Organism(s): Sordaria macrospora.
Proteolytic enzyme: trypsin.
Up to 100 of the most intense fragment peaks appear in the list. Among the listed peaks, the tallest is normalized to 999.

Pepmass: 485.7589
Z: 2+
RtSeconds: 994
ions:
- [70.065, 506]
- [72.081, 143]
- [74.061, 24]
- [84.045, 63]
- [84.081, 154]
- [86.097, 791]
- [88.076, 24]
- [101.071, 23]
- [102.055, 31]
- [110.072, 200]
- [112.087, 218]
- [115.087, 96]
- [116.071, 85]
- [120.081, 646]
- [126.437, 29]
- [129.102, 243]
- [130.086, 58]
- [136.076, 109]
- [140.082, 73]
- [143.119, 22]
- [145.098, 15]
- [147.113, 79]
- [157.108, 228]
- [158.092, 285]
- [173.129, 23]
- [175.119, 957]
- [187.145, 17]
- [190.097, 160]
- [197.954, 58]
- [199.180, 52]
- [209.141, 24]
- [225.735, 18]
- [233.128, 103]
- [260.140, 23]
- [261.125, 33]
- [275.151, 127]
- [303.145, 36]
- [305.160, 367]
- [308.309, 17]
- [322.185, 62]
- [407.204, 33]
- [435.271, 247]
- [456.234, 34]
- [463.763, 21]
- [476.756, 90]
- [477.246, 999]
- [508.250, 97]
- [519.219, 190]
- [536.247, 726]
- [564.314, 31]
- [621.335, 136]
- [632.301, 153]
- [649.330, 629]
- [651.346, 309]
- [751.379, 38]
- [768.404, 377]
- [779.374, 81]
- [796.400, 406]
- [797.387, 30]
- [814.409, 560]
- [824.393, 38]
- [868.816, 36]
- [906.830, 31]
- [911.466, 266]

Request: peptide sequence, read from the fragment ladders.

The precursor ion at m/z 485.7589 carries charge 2+, so its neutral mass is 969.503 Da.

From the C-terminus, the y series, with water plus one proton (19.018) as its origin:
y1 175.119: +156.101 = R
y2 322.185: +147.066 = F
y3 435.271: +113.086 = L/I
y4 564.314: +129.043 = E
y5 651.346: +87.032 = S
y6 814.409: +163.063 = Y
From the end of the y ladder to the whole peptide (MH+): 156.10 = R

From the N-terminus, the b series, with one proton (1.007) as its origin:
b ion 407.204: +406.197 = an unresolved gap
b ion 536.247: +129.043 = E
b ion 649.330: +113.083 = L/I
b ion 796.400: +147.070 = F
MH+ minus water minus the last b ion: 156.10 = R

The peptide matched here is RYSEIFR; its mass is calculated as 969.503 Da. Telling L from I takes more than these masses.

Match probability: 99%
Peak assignments: 477.246: precursor-NH3 2+; 175.119: y(1); 86.097: imm. L/I; 536.247: b(4); 120.081: imm. F; 649.330: b(5); 814.409: y(6); 796.400: b(6); 768.404: a(6); 305.160: y(2)-NH3; 651.346: y(5); 158.092: y(1)-NH3; 435.271: y(3); 157.108: y(1)-H2O; 112.087: imm. R-NH3; 519.219: b(4)-NH3; 632.301: b(5)-NH3; 621.335: a(5); 136.076: imm. Y; 508.250: a(4); 476.756: precursor-H2O 2+; 779.374: b(6)-NH3; 84.045: imm. E-H2O; 322.185: y(2); 303.145: b(2)-NH3; 407.204: b(3); 564.314: y(4); 102.055: imm. E; 797.387: y(6)-NH3